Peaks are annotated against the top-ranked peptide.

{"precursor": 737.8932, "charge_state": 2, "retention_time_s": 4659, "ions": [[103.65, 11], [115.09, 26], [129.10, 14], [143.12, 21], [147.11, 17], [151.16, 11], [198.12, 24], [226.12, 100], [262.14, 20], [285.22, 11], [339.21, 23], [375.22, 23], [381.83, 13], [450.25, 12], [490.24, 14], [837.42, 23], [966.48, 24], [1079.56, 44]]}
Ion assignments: y1 +K 147.11; y2 +D 262.14; y3 +I 375.22; y4 +D 490.24; y7 +VTF 837.42; y8 +E 966.48; y9 +I 1079.56; y1-H2O 129.10; a2 143.12; internal-PQ-CO 198.12; internal-PQ 226.12
Proposed peptides:
1. GIPQIEVTFDIDK (99%)
Modified residues: none
Elemental formula: C67H107N15O22
Calculated monoisotopic mass: 1473.7715 Da
Error: +0.2 ppm
Bond coverage: 7 of 12
Protein match: Chaperone protein DnaK (dnaK, Q04LY0)
Protein positions: 438-450
Organism: Streptococcus pneumoniae
Neutral mass: 1473.772 Da
Order not shown by the fragments: G1-Q4, V7-F9

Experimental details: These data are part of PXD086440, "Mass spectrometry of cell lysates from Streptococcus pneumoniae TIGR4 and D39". Species listed for the study: Streptococcus pneumoniae TIGR4 and Streptococcus pneumoniae D39. Proteolytic enzyme: trypsin. The instrument was Q Exactive HF.